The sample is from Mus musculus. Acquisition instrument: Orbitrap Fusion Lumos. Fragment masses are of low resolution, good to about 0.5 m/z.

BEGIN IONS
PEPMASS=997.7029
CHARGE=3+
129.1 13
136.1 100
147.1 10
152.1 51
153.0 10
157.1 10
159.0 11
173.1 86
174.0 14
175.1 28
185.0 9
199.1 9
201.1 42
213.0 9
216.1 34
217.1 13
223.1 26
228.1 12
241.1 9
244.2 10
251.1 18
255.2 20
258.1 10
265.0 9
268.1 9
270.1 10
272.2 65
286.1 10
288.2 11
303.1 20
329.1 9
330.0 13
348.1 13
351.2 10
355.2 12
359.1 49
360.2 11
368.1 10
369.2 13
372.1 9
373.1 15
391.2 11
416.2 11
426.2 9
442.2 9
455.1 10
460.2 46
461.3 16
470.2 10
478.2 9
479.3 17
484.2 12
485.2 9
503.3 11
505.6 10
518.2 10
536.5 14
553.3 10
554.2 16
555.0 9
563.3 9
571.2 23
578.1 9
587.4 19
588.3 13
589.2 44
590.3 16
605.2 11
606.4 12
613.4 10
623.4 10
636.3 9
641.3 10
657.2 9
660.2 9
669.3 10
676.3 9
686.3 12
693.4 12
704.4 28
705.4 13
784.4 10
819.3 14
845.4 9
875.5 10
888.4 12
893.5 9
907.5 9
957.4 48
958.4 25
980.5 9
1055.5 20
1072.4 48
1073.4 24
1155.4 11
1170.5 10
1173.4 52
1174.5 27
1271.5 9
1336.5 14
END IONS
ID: unidentified